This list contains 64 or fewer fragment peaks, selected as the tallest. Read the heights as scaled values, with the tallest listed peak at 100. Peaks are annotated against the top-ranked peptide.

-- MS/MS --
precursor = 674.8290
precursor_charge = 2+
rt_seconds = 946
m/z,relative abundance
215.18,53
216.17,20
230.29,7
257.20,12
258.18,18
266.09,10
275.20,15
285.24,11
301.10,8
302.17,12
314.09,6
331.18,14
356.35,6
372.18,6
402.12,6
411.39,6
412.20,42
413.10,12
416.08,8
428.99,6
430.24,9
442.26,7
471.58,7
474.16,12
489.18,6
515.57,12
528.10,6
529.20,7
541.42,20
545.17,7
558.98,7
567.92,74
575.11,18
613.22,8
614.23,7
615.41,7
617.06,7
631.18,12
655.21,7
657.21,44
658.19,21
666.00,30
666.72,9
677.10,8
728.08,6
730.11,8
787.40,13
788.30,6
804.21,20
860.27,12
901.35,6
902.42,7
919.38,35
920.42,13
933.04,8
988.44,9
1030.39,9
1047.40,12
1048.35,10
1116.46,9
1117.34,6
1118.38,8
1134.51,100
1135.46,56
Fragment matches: y9 at 1134.51, y9^2 at 567.92, y9 M+1 at 1135.46, b2 at 215.18, y3 at 412.20, y7 at 919.38, parent-H2O^2 at 666.00, y6 at 804.21, y4 at 575.11, y2-NH3 at 258.18, y2 at 275.20, y6-NH3 at 787.40, y2-H2O at 257.20, y8 at 1047.40, b3 at 302.17, y8 M+1 at 1048.35, b4 at 430.24, y8-NH3 at 1030.39, y9-H2O at 1116.46, y7-NH3 at 902.42, b6-H2O at 655.21, b5 at 545.17, y9-H2O M+1 at 1117.34, y7-H2O at 901.35, b5-NH3 at 528.10, a4 at 402.12, y6-NH3 M+1 at 788.30
Candidate: TISQDQTYHQK
How sure: 99%
Alternative assignments: n/a
Modifications: none; Molecular formula: C57H89N17O21; Calculated monoisotopic mass: 1347.6419 Da; Precursor error: +1.2 ppm; Backbone bonds with an ion: 7 of 10; Protein: Heptaprenyl diphosphate synthase component 1 (hepS, P31112); Protein positions: 237-247; Species: Bacillus subtilis; Order taken from the database: T1-I2, Q6-T7, Q10-K11

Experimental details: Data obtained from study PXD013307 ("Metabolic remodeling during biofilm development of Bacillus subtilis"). Species of origin: Bacillus subtilis subsp. subtilis NCIB 3610 = ATCC 6051 = DSM 10. Experimental condition: strain: NCIB 3610; material: pellicle biofilm cells; time: 32 h. Digestion was done with trypsin. MS2 fragmentation method: HCD. Fragment tolerance: 0.5 m/z.